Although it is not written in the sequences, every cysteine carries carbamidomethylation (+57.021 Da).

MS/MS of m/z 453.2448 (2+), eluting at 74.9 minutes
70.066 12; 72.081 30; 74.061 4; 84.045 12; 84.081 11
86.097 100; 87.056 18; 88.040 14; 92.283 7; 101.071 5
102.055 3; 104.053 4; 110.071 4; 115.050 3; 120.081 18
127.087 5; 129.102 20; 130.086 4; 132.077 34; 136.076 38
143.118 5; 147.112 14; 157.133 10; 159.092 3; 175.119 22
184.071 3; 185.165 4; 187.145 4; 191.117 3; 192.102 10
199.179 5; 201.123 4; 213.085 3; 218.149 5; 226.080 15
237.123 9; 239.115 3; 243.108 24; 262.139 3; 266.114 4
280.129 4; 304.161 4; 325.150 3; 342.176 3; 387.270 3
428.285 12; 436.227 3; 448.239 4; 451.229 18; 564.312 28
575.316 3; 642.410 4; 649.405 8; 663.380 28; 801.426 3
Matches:
1) NQVLFER, 99%
PTMs: none; Precursor mass error: -1.8 ppm; Matched intensity: 53%; Cleavages seen: 5 of 6; Source protein: EF-hand domain-containing protein (THAPSDRAFT_21640, B8BX37); Neutral mass: 904.475 Da; Residues whose order the peaks leave open: N1-Q2
Explained peaks:
72.081	imm. V
84.045	imm. E-H2O
86.097	imm. L/I
87.056	a1
101.071	imm. Q
102.055	imm. E
120.081	imm. F
175.119	y1
226.080	b2-NH3
243.108	b2
304.161	y2
325.150	b3-NH3
342.176	b3
451.229	y3
564.312	y4
663.380	y5

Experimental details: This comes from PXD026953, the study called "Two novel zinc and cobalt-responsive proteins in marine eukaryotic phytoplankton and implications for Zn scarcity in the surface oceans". Log-phase biomass pooled from duplicate cultures; SDS/HEPES lysis, DTT/iodoacetamide, magnetic bead (SP3-like) cleanup, overnight trypsin digestion; reverse-phase LC-MS/MS on a Q Exactive, technical triplicate injections, spectral counting. The sample: organism: Thalassiosira pseudonana; strain: CCMP1335; material: whole cells; treatment: zinc added (no cobalt); time: log phase; medium: EDTA-buffered trace metal seawater medium. The protease used was trypsin. Analysis was carried out on Q Exactive.